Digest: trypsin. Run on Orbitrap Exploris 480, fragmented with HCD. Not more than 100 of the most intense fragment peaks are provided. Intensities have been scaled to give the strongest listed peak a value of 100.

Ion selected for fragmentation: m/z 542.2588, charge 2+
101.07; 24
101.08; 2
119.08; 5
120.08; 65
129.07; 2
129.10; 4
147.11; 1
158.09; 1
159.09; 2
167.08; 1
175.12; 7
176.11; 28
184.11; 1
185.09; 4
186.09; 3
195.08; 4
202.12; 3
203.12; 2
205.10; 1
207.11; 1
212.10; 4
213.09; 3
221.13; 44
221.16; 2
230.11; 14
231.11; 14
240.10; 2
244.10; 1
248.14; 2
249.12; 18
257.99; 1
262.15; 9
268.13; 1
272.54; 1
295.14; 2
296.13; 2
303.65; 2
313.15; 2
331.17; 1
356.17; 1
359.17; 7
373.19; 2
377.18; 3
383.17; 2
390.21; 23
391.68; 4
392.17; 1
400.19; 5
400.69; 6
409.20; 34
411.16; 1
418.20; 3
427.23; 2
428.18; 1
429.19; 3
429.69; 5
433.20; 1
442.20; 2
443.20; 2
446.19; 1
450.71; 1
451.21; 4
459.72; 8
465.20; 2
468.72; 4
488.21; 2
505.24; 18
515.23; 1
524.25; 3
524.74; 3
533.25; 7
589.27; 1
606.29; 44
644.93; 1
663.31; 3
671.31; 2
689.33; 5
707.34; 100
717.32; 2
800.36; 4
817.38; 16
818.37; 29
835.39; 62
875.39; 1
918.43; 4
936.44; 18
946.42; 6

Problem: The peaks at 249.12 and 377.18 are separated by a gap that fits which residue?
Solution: The separation is 128.06, consistent with glutamine (Q) at residue mass 128.06.

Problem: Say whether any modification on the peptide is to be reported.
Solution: Modifications to report: none.

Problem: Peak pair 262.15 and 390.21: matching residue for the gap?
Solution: The residue mass of glutamine (Q) is 128.06, which matches the gap of 128.06.

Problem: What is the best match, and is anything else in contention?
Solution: {"FTQTTDQSR": "almost certain, 99%"}

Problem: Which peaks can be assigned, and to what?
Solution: 707.34 -> y6, 120.08 -> imm(F), 835.39 -> y7, 606.29 -> y5, 221.13 -> a2, 409.20 -> y7-H2O^2+, 818.37 -> y7-NH3, 101.07 -> imm(Q), 390.21 -> y3, 936.44 -> y8, 505.24 -> y4, 249.12 -> b2, 817.38 -> y7-H2O, 231.11 -> b2-H2O, 230.11 -> internal TQ, 262.15 -> y2, 459.72 -> y8-H2O^2+, 359.17 -> b3-H2O, 175.12 -> y1, 533.25 -> p-H2O^2+, 689.33 -> y6-H2O, 918.43 -> y8-H2O, 468.72 -> y8^2+, 212.10 -> internal TQ-H2O, 418.20 -> y7^2+, 202.12 -> internal TQ-CO, 377.18 -> b3, 488.21 -> y4-NH3, 303.65 -> y5^2+, 373.19 -> y3-NH3, 244.10 -> internal DQ, 158.09 -> y1-NH3

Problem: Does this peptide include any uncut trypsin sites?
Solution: No.

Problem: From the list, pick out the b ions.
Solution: b2 and b3.

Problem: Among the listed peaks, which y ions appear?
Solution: y1, y2, y3, y4, y5, y6, y7 and y8.